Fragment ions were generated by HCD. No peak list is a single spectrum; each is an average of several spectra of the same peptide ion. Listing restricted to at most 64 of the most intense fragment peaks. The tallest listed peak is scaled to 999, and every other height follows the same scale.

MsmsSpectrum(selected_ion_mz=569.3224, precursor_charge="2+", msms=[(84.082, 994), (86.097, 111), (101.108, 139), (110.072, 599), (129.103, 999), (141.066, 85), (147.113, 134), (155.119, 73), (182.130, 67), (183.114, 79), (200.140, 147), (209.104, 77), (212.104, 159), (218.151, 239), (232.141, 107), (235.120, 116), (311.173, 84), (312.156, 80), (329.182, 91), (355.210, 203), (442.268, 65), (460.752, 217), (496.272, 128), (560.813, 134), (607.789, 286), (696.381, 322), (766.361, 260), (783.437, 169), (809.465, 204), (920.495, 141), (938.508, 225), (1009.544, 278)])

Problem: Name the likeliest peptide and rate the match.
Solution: KAELGGNIHAK [99%]

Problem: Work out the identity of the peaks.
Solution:
y1	147.113
y2	218.151
y3	355.210
y7	696.381
y8	809.465
y9	938.508
y10	1009.544
b2	200.140
b3	329.182
b4	442.268
b8	783.437
b9	920.495
b9++	460.752
b10++	496.272
y1-H2O	129.103
b2-H2O	182.130
b2-NH3	183.114
b3-H2O	311.173
b3-NH3	312.156
a1	101.108
parent-NH3++	560.813
HA internal	209.104
imm K-NH3	84.082
imm L/I	86.097
imm H	110.072

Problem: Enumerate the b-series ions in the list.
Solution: b2, b3, b4, b8, b9 and b10.

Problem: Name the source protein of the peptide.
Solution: Putative Lon protease homolog (ycbZ, P75867), residues 390 to 400.

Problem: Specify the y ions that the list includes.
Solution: y1, y2, y3, y7, y8, y9 and y10.

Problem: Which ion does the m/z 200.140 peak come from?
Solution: m/z 200.140 is labelled b2, which refers to the first 2 residues (KA), charge 1+.